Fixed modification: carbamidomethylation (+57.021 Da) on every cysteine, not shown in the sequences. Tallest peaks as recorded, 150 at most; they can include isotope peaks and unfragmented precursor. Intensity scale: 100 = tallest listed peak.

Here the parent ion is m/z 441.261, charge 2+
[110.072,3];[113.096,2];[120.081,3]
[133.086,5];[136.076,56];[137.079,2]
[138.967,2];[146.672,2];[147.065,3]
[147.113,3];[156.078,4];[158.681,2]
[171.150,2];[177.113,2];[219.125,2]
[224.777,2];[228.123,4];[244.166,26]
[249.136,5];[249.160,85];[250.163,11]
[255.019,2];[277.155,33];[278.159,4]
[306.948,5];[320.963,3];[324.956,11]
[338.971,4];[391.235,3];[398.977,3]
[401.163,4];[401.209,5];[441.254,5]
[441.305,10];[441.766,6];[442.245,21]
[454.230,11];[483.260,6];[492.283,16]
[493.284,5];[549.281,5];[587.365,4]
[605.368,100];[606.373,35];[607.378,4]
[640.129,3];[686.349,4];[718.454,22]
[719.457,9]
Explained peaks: [(120.081, "imm(F)"), (136.076, "imm(Y)"), (137.079, "imm(Y) isotope"), (147.113, "y1+"), (244.166, "y2+"), (249.160, "a2+"), (250.163, "a2+ isotope"), (277.155, "b2+"), (278.159, "b2+ isotope"), (391.235, "y3+"), (492.283, "y4+"), (493.284, "y4+ isotope"), (605.368, "y5+"), (606.373, "y5+ isotope"), (607.378, "y5+ 2nd isotope"), (718.454, "y6+"), (719.457, "y6+ isotope")]
Candidate: YLLTFPK (0.99)
Chemical formula: C45H68N8O10
Calculated mass: 880.5058 Da
Matched intensity: 73%
Protein's organism: Homo sapiens
Measured neutral mass: 880.507 Da
Order not fixed by the main ion series: none

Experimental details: Biological source: Homo sapiens. Enzyme used for proteolysis: trypsin. The spectra were recorded with HCD fragmentation.